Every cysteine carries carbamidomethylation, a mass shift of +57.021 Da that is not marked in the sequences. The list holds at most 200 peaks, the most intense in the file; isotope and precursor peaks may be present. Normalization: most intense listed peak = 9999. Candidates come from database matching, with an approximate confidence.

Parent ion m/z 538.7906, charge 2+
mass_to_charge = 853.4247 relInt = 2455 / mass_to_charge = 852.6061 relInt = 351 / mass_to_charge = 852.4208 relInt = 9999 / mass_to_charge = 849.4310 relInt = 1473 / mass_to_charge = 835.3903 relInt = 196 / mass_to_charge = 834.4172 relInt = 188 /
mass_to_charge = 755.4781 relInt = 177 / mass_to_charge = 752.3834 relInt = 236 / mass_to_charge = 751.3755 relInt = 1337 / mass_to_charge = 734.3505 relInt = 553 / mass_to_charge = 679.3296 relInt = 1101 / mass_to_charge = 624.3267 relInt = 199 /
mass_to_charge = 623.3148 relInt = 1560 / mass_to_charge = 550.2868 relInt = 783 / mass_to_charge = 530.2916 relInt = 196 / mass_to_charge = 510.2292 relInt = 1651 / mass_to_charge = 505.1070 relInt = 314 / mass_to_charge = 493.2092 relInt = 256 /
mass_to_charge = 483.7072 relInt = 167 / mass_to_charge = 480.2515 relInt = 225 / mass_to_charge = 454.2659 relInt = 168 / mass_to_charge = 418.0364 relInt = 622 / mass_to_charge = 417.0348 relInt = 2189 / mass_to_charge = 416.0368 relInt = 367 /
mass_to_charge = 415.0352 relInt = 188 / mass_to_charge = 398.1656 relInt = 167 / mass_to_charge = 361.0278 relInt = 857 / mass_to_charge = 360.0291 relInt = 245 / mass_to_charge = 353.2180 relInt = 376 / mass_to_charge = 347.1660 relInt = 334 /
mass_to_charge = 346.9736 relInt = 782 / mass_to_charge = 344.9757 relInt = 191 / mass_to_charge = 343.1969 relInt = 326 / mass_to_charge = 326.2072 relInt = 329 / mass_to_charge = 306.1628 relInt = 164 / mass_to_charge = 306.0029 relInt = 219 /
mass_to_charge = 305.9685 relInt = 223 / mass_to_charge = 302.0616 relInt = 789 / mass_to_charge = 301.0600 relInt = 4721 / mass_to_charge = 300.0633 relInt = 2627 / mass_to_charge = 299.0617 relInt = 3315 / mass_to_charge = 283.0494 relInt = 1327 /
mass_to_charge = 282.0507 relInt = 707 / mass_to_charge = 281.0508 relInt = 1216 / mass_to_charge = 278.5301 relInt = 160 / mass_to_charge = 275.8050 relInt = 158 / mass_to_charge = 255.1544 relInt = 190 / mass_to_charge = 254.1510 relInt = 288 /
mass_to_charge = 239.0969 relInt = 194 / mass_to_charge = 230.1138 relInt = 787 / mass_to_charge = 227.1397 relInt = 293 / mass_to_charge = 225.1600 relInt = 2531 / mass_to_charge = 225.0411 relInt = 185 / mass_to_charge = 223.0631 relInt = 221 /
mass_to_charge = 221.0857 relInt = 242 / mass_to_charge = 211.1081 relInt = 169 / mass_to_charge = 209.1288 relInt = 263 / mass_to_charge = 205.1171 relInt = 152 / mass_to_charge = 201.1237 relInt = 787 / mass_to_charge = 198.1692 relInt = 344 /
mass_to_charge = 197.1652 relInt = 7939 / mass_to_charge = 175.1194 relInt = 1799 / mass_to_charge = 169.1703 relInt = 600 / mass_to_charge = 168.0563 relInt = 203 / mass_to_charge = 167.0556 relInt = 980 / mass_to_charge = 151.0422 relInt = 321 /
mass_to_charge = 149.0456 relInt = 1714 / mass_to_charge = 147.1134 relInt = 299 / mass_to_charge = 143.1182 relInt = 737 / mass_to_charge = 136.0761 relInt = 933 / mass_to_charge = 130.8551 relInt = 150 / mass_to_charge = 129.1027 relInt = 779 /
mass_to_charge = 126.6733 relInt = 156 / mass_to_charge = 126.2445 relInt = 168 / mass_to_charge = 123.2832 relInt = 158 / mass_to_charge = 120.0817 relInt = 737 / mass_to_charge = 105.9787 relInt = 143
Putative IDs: {"(+26)-VVTQLYGDR": "80%", "something unlisted": "20%"}
Assigned peaks:
imm(Y) 136.0761
y1 175.1194
a2 197.1652
a2 isotope 198.1692
int(VT) 201.1237
b2 225.1600
int(TQ) 230.1138
b3 326.2072
int(TQL) 343.1969
y3 347.1660
b4 454.2659
y4-NH3 493.2092
y4 510.2292
y5 623.3148
y6-NH3 734.3505
y6 751.3755
y6 isotope 752.3834
y7-H2O 834.4172
y7-NH3 835.3903
y7 852.4208
y7 isotope 853.4247

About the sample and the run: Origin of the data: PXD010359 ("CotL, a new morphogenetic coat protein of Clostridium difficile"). Sample: Clostridioides difficile 630. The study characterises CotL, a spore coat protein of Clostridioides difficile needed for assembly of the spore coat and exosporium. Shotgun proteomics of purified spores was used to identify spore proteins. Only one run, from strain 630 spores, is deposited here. The sample: strain: 630; material: spores; extract: total spore proteins, urea 8 M. Protease for the digest: trypsin. The instrument was Q Exactive HF, and the fragmentation method was HCD.